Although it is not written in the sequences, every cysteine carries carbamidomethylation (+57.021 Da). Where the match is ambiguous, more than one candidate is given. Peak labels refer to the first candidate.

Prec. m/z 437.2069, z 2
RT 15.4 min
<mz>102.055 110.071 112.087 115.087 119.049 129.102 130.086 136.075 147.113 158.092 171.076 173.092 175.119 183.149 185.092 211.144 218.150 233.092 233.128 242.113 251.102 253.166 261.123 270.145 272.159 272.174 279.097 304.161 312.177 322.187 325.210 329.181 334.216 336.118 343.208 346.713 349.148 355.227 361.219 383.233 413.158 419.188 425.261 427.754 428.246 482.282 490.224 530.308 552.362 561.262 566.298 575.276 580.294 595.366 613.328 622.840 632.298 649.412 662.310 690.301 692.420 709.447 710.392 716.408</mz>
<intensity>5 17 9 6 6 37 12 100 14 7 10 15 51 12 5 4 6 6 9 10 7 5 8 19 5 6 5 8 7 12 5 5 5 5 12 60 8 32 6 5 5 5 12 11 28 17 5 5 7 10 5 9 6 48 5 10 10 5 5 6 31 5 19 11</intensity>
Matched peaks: imm(E) at 102.055; imm(R-NH3) at 112.087; y1-NH3 at 158.092; b2 at 171.076; y1 at 175.119; b3 at 242.113; y4 at 490.224; y5 at 561.262; y6 at 632.298
Matches:
  (ac)-GAAAAEADR, fairly confident
Theoretical neutral mass: 872.3988 Da
Bonds covered: 5 of 8
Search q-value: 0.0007
Source protein: RNA-binding protein 7 (RBM7, Q9Y580)
Protein positions: 2-10
Protein's organism: Homo sapiens
Neutral mass: 872.399 Da
Residues whose order the peaks leave open: G1-A2, E6-D8

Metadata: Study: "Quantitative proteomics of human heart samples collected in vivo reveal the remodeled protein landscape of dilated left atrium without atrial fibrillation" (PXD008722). Sample organism: Homo sapiens. Conditions of this sample: material: right atrium biopsy; clinical group: mitral valve regurgitation; fraction: 3. Proteolysis was carried out with trypsin. The instrument was Q Exactive, and the fragmentation method was HCD.